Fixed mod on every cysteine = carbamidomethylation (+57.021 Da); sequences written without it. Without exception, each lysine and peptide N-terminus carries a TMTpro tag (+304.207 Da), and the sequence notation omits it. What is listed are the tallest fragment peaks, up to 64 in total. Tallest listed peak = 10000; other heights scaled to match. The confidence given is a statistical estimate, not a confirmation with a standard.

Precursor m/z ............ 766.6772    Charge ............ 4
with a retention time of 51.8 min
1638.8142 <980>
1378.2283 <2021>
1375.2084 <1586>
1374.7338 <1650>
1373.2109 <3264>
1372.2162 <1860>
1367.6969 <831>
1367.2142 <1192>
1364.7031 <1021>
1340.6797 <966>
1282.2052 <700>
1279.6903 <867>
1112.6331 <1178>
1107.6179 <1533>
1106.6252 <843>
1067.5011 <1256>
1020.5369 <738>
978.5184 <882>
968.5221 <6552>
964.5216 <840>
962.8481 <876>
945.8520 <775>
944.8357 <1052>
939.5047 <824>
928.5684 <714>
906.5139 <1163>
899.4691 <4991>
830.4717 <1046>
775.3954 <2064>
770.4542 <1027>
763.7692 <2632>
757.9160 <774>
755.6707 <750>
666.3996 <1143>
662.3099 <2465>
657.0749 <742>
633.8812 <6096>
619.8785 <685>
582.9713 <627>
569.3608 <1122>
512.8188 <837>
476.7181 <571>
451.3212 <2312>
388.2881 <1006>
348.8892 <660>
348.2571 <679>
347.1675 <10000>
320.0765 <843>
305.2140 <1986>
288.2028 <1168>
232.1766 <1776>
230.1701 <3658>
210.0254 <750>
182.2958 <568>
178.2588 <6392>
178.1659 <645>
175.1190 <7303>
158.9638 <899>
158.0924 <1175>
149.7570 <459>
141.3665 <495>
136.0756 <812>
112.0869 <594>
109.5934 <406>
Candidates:
1. GTEKLEPSNKYEISIDGDR | almost certain, 99%
Chemical formula: C115[13C]21H222N28[15N]6O44; Monoisotopic mass: 3062.6706 Da; Precursor mass error: +3.0 ppm; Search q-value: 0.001; Stretches of unproven order: G1-K4, P7-K10, Y11-E12, I15-D16, G17-D18
Peak annotations: 112.0869 imm(R-NH3); 136.0756 imm(Y); 158.0924 y1-NH3; 175.1190 y1; 305.2140 tag ion; 347.1675 y3; 512.8188 b4++; 569.3608 b5++; 633.8812 b6++; 662.3099 y6; 666.3996 b10+++; 763.7692 b12+++; 775.3954 y7; 830.4717 b14+++; 899.4691 y13++; 906.5139 b16+++; 1020.5369 y15++; 1067.5011 y9

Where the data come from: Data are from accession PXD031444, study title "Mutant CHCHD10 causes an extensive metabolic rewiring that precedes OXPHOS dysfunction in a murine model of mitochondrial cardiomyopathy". The sample was sourced from Mus musculus. Experimental condition: material: heart. Protease for the digest: trypsin. Setup: Orbitrap Fusion Lumos, HCD.